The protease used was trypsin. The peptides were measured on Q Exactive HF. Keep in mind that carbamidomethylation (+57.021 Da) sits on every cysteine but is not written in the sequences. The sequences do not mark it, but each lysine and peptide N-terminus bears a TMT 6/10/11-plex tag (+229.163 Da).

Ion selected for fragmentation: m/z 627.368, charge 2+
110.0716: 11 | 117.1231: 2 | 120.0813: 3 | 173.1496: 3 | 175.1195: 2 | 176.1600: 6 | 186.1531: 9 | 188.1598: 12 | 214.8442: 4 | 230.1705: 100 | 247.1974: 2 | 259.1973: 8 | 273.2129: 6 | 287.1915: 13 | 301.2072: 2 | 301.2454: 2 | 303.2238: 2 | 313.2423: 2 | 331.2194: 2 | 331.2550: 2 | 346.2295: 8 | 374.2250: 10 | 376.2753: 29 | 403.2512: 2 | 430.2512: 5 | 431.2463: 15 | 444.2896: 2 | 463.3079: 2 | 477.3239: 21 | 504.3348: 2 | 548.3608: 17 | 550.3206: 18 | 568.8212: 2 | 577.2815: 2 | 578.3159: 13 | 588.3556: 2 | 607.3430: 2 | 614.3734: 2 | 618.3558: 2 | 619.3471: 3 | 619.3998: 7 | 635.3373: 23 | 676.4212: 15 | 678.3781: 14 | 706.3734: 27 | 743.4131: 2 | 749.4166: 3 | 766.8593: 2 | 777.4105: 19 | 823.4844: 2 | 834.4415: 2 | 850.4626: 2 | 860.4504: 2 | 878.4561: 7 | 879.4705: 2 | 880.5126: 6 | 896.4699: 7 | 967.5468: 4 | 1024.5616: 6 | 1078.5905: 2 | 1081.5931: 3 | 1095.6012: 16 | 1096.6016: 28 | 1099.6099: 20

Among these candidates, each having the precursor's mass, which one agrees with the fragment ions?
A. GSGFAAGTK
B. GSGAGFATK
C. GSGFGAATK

Candidate C, GSGFGAATK.

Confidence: confident, 99%
Peak identities: 230.1705 is whole tag; 376.2753 is y1; 706.3734 is b6; 635.3373 is b5; 477.3239 is y2; 777.4105 is b7; 550.3206 is a4; 548.3608 is y3; 676.4212 is y5; 431.2463 is b3; 678.3781 is a6; 287.1915 is b1; 578.3159 is b4; 374.2250 is b2; 259.1973 is a1; 346.2295 is a2; 619.3998 is y4; 878.4561 is b8; 880.5126 is y7; 967.5468 is y8; 749.4166 is a7; 120.0813 is imm(F); 607.3430 is a5; 823.4844 is y6; 618.3558 is precursor-18(2+); 860.4504 is b8-18; 403.2512 is a3; 850.4626 is a8